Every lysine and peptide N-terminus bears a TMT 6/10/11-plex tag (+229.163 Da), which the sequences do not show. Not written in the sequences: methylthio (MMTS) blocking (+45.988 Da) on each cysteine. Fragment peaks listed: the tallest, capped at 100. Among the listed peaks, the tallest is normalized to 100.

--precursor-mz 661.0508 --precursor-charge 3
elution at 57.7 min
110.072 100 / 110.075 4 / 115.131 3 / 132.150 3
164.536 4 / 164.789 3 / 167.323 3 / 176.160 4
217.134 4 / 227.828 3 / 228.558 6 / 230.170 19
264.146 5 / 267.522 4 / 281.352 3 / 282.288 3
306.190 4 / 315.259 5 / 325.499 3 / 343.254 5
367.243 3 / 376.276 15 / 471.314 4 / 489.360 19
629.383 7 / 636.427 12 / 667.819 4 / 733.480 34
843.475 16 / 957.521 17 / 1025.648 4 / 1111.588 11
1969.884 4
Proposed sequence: IQTGVDNPGHPFIK
Posterior probability: 99%
Calculated monoisotopic mass: 1980.1198 Da | Precursor error: +5.4 ppm | Intensity explained: 79% | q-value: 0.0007 | Order not shown by the fragments: T3-G4, V5-D6, P8-G9
Labelled peaks:
m/z 110.072: imm H
m/z 230.170: intact tag
m/z 315.259: a1
m/z 343.254: b1
m/z 367.243: y4++
m/z 376.276: y1
m/z 471.314: b2
m/z 489.360: y2
m/z 629.383: b4
m/z 636.427: y3
m/z 733.480: y4
m/z 843.475: b6
m/z 957.521: b7
m/z 1111.588: b9

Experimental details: The analysed material came from Oryctolagus cuniculus. LV myocardium lysed in SDC/urea, TCEP/MMTS, acetone precipitation, Lys-C/trypsin digestion, TMT 10-plex labelling and pooling, high-pH reversed-phase fractionation, microflow (HALO C18, 1 mm) or nanoflow LC on Q Exactive Plus, positive mode MS2. Conditions of this sample: strain: New Zealand White; material: left ventricular myocardium; tmt channels: daunorubicin-treated and saline control, 3 animals each. Protease: trypsin. Fragmented using HCD.